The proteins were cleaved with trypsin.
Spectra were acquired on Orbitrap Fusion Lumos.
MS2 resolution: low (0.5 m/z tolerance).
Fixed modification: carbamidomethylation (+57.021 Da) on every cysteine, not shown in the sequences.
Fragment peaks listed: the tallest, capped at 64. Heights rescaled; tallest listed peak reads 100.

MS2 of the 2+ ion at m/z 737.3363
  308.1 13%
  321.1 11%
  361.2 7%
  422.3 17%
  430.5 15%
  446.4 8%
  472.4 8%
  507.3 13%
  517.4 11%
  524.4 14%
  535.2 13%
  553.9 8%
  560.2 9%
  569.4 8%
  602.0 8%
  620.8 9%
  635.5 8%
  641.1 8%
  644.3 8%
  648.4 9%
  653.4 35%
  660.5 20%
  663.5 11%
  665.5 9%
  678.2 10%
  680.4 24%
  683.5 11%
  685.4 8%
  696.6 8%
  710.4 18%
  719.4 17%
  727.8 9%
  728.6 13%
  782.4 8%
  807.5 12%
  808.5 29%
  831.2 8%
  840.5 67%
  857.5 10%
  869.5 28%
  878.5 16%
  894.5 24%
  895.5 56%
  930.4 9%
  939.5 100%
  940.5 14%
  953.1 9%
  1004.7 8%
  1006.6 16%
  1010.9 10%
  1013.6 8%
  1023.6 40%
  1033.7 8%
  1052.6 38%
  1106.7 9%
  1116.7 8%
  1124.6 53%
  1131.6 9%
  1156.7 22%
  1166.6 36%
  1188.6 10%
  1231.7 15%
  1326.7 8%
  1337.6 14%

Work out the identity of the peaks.
b2+: 308.1
b3+: 422.3
y4+: 446.4
a4+: 507.3
y5+: 517.4
b4+: 535.2
y6+: 680.4
precursor-H2O++: 728.6
y7+: 840.5
y8+: 939.5
y8+ M+1: 940.5
y9+: 1052.6
y10+: 1166.6
y11+: 1326.7

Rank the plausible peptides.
{"M(+15.99)CNIVCYALSAR": 0.99}